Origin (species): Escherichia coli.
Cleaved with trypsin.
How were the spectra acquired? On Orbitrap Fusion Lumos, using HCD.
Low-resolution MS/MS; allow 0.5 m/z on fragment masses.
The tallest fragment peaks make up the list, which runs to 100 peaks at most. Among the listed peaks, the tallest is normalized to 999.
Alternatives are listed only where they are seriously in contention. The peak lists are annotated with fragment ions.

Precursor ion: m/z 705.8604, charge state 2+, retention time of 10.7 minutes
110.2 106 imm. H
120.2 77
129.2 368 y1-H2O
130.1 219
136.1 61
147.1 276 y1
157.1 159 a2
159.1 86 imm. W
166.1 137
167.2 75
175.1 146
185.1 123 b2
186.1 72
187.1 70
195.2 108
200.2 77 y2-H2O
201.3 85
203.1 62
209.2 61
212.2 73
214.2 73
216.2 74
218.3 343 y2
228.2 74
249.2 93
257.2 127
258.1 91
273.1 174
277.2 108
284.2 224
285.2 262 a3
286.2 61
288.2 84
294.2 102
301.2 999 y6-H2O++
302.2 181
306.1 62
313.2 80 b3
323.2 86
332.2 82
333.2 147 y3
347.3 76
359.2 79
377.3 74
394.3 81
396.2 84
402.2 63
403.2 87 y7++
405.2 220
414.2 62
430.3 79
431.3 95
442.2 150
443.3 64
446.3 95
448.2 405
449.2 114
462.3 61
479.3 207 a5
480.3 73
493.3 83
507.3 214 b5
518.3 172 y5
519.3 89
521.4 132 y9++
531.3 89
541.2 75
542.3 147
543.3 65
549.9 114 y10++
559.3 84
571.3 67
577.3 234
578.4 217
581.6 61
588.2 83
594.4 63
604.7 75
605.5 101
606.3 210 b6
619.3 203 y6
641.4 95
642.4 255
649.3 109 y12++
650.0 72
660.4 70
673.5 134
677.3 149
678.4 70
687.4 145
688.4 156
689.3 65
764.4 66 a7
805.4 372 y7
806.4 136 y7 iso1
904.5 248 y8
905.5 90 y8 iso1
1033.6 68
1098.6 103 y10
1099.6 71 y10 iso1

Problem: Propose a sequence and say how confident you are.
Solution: IAQGHVWTGQDAK (very high)

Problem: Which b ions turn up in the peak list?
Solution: b2, b3, b5 and b6.

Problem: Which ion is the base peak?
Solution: At m/z 301.2 the ion is y6-H2O++, which denotes the last 6 residues (TGQDAK), charge 2+ after loss of water.